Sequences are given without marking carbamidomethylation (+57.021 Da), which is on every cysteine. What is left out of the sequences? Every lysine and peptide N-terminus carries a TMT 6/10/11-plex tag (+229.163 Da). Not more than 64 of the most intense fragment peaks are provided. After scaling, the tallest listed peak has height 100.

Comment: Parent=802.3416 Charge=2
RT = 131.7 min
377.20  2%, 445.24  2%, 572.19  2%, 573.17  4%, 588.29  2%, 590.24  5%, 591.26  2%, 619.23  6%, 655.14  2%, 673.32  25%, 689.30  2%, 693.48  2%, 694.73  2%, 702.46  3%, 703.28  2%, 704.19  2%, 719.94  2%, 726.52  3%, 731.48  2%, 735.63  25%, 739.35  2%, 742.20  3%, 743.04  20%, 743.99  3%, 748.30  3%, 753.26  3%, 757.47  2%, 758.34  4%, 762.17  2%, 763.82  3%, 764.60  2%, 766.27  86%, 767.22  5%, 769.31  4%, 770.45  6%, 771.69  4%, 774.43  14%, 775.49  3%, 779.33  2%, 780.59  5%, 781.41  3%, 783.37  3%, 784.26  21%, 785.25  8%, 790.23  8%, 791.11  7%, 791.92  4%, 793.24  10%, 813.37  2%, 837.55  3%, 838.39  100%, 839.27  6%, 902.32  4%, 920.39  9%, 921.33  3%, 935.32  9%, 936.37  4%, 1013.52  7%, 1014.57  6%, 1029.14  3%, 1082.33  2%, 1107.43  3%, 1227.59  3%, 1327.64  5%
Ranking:
#1 EYCGVPGDGYEE, near certain
Mods: only the fixed ones | Calculated mass: 1602.6711 Da | Cleavages seen: 5 of 11 | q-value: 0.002 | From protein: Protein AMBP (Ambp, Q64240) | Residues: 334-345 | Measured neutral mass: 1602.669 Da | Termini: one end was not made by the enzyme | Order not fixed by the main ion series: E1-G4, G7-D8, G9-Y10
Annotation: 766.27 y7, 739.35 b4, 838.39 b5, 935.32 b6, 1107.43 b8, 1327.64 b10, 748.30 y7-H2O, 1227.59 y11-H2O, 793.24 precursor-H2O²⁺, 767.22 y7 iso1, 839.27 b5 iso1, 936.37 b6 iso1

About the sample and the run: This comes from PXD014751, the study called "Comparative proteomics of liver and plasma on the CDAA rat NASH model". Sample organism: Rattus norvegicus. The protease here was trypsin. Mass spectrometer: Orbitrap Fusion Lumos. Fragmentation method: CID. Expect fragment mass errors of up to 0.5 m/z.